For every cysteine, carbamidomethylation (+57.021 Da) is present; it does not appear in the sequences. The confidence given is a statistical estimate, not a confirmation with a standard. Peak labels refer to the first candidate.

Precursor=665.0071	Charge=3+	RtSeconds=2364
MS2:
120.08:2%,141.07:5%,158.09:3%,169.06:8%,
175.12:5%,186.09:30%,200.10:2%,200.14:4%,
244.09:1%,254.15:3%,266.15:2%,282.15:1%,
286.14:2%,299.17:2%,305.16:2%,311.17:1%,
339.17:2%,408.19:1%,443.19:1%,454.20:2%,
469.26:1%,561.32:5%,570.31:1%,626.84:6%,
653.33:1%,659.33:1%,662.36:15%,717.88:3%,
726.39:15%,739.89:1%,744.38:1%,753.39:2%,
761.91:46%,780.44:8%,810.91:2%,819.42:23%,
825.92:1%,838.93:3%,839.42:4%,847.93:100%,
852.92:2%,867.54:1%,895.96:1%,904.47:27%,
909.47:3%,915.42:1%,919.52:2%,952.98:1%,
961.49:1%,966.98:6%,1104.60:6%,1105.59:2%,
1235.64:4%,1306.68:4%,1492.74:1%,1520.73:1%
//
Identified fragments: {"175.12": "y1", "469.26": "y3", "570.31": "y4", "780.44": "y6", "561.32": "y9++", "626.84": "y10++", "662.36": "y11++", "726.39": "y12++", "761.91": "y13++", "819.42": "y14++", "847.93": "y15++", "904.47": "y16++", "961.49": "y17++", "186.09": "b2", "299.17": "b3", "305.16": "y2-NH3", "919.52": "y7-NH3", "1104.60": "y9-NH3", "1235.64": "y10-NH3", "1306.68": "y11-NH3", "717.88": "y12-NH3++", "753.39": "y13-NH3++", "810.91": "y14-NH3++", "838.93": "y15-H2O++", "839.42": "y15-NH3++", "895.96": "y16-NH3++", "952.98": "y17-NH3++", "169.06": "b2-NH3", "282.15": "b3-NH3", "339.17": "b4-NH3", "454.20": "b5-NH3", "158.09": "a2", "659.33": "precursor-NH3+++", "200.10": "AQ internal", "244.09": "GDA internal", "286.14": "IGD internal", "120.08": "F immonium"}
Ranking:
* ANIGDAQAMGQRPITFFR (confidence 0.99)
Modified residues: none | Molecular formula: C87H137N27O25S | Precursor error: -0.2 ppm | Matched intensity: 90% | Bonds covered: 13 of 17 | Protein's organism: Mus musculus | Residues the ladder does not order: G10-R12, P13-I14

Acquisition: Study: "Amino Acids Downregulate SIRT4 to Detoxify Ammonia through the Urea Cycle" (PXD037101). The sample was taken from Mus musculus. Sample details: material: liver; extract: carbamyl-lysine peptide immunoenrichment. Proteins were subjected to digestion with trypsin. Precursors were fragmented using HCD; instrument: Orbitrap Fusion Lumos.